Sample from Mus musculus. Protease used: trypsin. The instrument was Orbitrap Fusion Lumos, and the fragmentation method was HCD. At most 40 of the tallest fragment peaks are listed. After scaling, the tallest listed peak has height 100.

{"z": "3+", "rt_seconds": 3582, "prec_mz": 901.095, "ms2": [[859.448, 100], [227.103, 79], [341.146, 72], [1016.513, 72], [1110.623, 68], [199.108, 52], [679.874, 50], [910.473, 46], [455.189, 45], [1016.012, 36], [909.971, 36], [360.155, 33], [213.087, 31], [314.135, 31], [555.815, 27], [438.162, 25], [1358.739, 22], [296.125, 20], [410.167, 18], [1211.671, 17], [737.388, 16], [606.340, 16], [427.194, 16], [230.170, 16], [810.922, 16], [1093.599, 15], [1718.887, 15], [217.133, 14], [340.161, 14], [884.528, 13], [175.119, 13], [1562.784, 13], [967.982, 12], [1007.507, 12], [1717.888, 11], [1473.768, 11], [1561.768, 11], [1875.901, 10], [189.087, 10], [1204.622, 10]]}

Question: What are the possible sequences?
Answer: DTPENNPDTPFDFTPENYK(tmtpro)R
Probability correct: 98%

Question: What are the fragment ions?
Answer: 175.119 = y1, 189.087 = a2, 199.108 = int(TP), 213.087 = int(PD), 227.103 = int(PE), 296.125 = b3-H2O, 314.135 = b3, 341.146 = int(PEN), 360.155 = int(PFD), 455.189 = int(PENN), 555.815 = y6(2+), 606.340 = y7(2+), 679.874 = y8(2+), 737.388 = y9(2+), 810.922 = y10(2+), 859.448 = y11(2+), 884.528 = y4, 909.971 = y12(2+), 910.473 = y12(2+) M+1, 1007.507 = y14-NH3(2+), 1016.012 = y14(2+), 1016.513 = y14(2+) M+1, 1093.599 = y6-NH3, 1110.623 = y6, 1211.671 = y7, 1358.739 = y8, 1473.768 = y9, 1717.888 = y11, 1718.887 = y11 M+1

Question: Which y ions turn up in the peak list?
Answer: y1, y4, y6, y7, y8, y9, y10, y11, y12 and y14.